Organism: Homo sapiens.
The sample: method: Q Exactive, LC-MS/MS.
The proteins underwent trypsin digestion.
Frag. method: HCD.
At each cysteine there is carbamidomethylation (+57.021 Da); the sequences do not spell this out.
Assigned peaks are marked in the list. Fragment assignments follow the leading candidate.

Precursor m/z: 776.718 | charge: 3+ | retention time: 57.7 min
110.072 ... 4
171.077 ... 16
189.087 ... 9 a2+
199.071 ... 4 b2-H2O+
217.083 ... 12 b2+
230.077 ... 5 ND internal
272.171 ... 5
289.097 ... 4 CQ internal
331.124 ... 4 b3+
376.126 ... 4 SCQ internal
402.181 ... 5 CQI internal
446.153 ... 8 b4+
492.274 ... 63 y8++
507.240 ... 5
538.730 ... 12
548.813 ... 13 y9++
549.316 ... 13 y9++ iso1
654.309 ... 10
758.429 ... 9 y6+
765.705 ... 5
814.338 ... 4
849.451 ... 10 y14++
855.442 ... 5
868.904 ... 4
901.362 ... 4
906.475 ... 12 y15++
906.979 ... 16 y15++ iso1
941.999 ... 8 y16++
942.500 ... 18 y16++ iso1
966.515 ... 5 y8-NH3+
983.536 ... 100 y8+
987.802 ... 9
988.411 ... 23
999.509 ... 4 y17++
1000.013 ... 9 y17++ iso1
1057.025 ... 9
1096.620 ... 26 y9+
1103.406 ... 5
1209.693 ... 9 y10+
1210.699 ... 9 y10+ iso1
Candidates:
#1 N(+0.98)TNDANSCQIIIPQNQVNRK (65%)
#2 NTN(+0.98)DANSCQIIIPQNQVNRK (25%)
These differ only in where the modification sits.
Neutral mass: 2327.132 Da